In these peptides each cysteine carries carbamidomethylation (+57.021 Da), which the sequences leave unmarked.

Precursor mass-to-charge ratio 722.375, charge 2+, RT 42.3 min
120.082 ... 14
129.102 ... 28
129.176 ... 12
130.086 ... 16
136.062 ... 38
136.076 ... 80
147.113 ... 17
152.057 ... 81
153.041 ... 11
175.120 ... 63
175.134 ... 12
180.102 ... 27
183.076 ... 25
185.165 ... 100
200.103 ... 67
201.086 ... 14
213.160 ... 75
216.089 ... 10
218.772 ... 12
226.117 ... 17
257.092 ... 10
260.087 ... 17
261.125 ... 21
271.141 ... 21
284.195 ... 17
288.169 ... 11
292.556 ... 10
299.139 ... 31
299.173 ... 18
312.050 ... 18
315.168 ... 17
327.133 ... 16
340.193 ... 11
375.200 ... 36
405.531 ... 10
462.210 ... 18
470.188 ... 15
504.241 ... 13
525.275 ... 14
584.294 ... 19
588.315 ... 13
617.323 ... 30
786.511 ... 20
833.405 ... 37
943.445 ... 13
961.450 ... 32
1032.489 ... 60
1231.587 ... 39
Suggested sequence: IVAQAQSELEAER (confidence 99%)
Elemental formula: C60H102N18O23 | Calculated monoisotopic mass: 1442.7365 Da | Matched intensity: 43% | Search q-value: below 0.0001 | Protein match: ATP synthase subunit b (atpF, B4F0E3) | Position in protein: 101-113 | Species: Proteus mirabilis | Observed mass: 1442.735 Da | Order not shown by the fragments: I1-V2, S7-E8, A11-E12
Peak assignments: 175.120 = y1, 185.165 = a2, 213.160 = b2, 271.141 = int AQA, 284.195 = b3, 299.173 = int VAQ, 375.200 = y3, 504.241 = y4, 617.323 = y5, 833.405 = y7, 943.445 = y8-H2O, 961.450 = y8, 1032.489 = y9, 1231.587 = y11

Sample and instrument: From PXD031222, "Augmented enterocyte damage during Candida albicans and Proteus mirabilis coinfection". The study covers Candida albicans and Proteus mirabilis HI4320. Experimental condition: strain: HI4320; medium: KBM cell culture medium; treatment: none (unconditioned medium); time: 5 h. Digested with trypsin. Measured on Q Exactive HF.